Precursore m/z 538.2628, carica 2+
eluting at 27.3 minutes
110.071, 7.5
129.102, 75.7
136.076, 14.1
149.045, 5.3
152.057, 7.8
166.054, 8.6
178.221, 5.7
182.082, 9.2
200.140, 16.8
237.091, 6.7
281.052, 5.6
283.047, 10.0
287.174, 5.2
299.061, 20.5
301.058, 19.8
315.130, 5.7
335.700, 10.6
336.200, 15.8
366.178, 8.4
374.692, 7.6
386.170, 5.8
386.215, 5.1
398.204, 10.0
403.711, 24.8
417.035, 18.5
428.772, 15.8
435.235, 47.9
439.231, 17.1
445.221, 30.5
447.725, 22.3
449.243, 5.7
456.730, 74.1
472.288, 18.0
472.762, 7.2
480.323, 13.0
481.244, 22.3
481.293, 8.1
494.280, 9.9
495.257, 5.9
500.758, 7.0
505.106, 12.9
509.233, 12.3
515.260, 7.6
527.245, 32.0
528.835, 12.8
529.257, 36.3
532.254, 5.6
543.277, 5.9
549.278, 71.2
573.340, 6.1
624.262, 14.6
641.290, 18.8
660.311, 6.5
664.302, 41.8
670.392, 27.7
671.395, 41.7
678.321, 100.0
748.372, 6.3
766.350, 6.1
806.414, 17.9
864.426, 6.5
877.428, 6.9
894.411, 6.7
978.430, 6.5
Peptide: [Gln->pyro-Glu]-QSAKENPRY
ID confidence: 0.99
Lower-ranked matches: none
Modified residues: cyclisation to pyroglutamate on the N-terminus
Error: +1.5 ppm
Intensity explained: 42%
Bond coverage: 6 of 8
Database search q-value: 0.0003
Protein: Partitioning defective 3 homolog (PARD3, Q8TEW0)
Taxon: Homo sapiens
Stretches of unproven order: Q1-S2, P7-R8
Peak assignments: 136.076 immonium Y, 182.082 y_1+, 200.140 internal AK, 287.174 internal SAK, 398.204 b_4+, 403.711 y_6++, 435.235 y_3+, 439.231 y_7++, 447.725 b_8++, 509.233 b_5-H2O+, 527.245 b_5+, 529.257 precursor-H2O++, 532.254 y_4-NH3+, 549.278 y_4+, 624.262 b_6-NH3+, 641.290 b_6+, 660.311 y_5-H2O+, 678.321 y_5+, 806.414 y_6+

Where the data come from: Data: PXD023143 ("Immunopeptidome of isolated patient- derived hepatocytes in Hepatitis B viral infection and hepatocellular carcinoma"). Source organism: Homo sapiens. Conditions of this sample: extract: HLA-I bound peptides (immunoprecipitation). No enzymatic digestion preceded the measurement of these peptides. Fragment spectra were generated by HCD and measured on Orbitrap Fusion Lumos.